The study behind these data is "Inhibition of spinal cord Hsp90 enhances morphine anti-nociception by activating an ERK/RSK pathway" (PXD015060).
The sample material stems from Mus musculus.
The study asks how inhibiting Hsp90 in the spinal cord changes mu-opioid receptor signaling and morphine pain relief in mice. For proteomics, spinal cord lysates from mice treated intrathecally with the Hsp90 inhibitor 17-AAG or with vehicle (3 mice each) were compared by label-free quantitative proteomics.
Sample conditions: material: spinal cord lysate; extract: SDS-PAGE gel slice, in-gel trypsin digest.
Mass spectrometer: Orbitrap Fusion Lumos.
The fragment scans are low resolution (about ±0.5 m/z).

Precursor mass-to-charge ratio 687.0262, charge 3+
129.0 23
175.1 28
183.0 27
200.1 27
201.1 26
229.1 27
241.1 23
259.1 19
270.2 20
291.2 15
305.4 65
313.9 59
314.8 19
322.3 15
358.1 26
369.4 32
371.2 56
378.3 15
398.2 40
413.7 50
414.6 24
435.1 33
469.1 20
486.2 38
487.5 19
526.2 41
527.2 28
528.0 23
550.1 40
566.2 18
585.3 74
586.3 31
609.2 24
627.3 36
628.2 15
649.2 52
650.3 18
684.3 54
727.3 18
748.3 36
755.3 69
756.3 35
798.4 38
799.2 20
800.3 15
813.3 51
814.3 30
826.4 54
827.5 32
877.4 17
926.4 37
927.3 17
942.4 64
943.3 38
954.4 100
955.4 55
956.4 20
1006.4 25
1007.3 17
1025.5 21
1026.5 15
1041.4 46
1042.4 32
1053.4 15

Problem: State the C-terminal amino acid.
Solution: It is arginine (R).

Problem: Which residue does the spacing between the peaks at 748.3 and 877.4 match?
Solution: The peaks are 129.1 apart, matching glutamate (E) with residue mass 129.0.

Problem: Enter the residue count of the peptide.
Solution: The peptide has 17 residues.

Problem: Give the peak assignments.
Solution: y1 = 175.1 | y3 = 435.1 | y4 = 550.1 | y5 = 649.2 | y6 = 748.3 | y7 = 877.4 | y8 = 1006.4 | b2 = 270.2 | b3 = 398.2 | b4 = 526.2 | b5 = 627.3 | b6++ = 378.3 | b7 = 826.4 | b7++ = 413.7 | b8 = 954.4 | b9 = 1053.4 | b14++ = 813.3 | b5-H2O = 609.2 | a1 = 129.0 | a6 = 727.3 | b6 or b13++ = 755.3 | b5 13C = 628.2 | y5 13C = 650.3 | b7 13C = 827.5 | b8 13C = 955.4 | y8 13C = 1007.3

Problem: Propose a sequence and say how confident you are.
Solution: RLQQTQAQVEEVVDIM[Oxidation]R (firm)

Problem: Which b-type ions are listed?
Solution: b2, b3, b4, b5, b6, b7, b8, b9 and b14.